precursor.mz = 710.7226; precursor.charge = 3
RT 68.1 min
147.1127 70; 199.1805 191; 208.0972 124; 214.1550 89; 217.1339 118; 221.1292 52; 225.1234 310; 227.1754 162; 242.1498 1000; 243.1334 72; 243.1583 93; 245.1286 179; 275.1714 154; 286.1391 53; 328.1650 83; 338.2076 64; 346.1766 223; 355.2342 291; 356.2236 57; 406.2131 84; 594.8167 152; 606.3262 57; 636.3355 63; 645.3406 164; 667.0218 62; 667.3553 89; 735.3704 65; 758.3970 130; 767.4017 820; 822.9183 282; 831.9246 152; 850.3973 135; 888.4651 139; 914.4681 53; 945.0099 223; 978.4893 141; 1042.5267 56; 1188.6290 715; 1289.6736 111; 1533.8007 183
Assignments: y1 = 147.1127; y3 = 275.1714; y4 = 406.2131; y6 = 606.3262; y7 = 735.3704; y8 = 850.3973; y9 = 978.4893; y11 = 1188.6290; y11 2+ = 594.8167; y12 = 1289.6736; y12 2+ = 645.3406; y14 = 1533.8007; y14 2+ = 767.4017; y15 2+ = 831.9246; y16 2+ = 888.4651; y17 2+ = 945.0099; b2 = 242.1498; b3 = 355.2342; y12-H2O 2+ = 636.3355; y14-H2O 2+ = 758.3970; y15-H2O 2+ = 822.9183; b2-NH3 = 225.1234; b3-NH3 = 338.2076; a2 = 214.1550; LL-CO internal = 199.1805; PF-CO internal = 217.1339; LL internal = 227.1754; LE internal = 243.1334; PF internal = 245.1286; PFT-H2O internal = 328.1650; PFT internal = 346.1766
Peptide call: LQLLEPFTPIKDESLMGAK - 99%
Mods: none
Molecular formula: C97H160N22O29S
Mass error: +0.8 ppm
Cleavages seen: 13 of 18
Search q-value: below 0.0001
Precursor neutral mass: 2129.146 Da
Residues whose order the peaks leave open: L1-Q2, P6-F7, P9-I10, S14-L15, G17-A18

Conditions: The sample under study is from Maribacter sp. MAR_2009_72. Digestion protease: trypsin. Data were collected with HCD fragmentation on Q Exactive HF.